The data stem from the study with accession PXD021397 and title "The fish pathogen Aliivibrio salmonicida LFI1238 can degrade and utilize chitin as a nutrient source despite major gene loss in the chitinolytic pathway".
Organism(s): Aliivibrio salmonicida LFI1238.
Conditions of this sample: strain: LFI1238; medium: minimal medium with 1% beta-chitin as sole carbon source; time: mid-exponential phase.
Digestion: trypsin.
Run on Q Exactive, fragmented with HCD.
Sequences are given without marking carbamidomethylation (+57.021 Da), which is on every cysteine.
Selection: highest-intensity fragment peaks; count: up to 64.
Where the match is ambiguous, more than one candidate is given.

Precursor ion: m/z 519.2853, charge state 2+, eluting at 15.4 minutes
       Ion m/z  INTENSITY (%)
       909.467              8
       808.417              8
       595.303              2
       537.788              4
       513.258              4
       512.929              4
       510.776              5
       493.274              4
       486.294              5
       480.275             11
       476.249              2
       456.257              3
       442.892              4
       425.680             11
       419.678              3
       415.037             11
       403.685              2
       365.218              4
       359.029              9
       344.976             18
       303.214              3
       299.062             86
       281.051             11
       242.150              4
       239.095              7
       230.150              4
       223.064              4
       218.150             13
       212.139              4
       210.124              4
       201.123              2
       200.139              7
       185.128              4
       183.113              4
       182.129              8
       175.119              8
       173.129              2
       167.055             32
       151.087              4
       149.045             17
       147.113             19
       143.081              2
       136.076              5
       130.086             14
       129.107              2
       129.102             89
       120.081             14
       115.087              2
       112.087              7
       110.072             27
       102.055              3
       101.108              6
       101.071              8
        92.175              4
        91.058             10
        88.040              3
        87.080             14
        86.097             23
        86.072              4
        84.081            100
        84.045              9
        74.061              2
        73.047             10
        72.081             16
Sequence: KTSLDQFAK
Confidence: secure
Also possible: -
Mods: none; Chemical formula: C46H76N12O15; Theoretical neutral mass: 1036.5553 Da; Precursor error: +0.7 ppm; Explained intensity: 47%; Backbone bonds with an ion: 6 of 8; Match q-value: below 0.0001; From protein: DNA gyrase subunit A (gyrA, B6EN41); Residues: 662-670; Taxon: Aliivibrio salmonicida; Residues whose order the peaks leave open: S3-D5
Interpreted peaks:
m/z 74.06: Imm-T
m/z 84.05: Imm-Q-NH3
m/z 84.08: Imm-K-NH3
m/z 86.10: Imm-L/I
m/z 88.04: Imm-D
m/z 101.07: Imm-Q
m/z 101.11: a(1)
m/z 120.08: Imm-F
m/z 129.10: y(1)-H2O
m/z 130.09: y(1)-NH3
m/z 147.11: y(1)
m/z 200.14: y(2)-H2O
m/z 201.12: y(2)-NH3
m/z 212.14: b(2)-H2O
m/z 218.15: y(2)
m/z 230.15: b(2)
m/z 365.22: y(3)
m/z 476.25: y(4)-NH3
m/z 493.27: y(4)
m/z 510.78: parent-NH3(2+)
m/z 808.42: y(7)
m/z 909.47: y(8)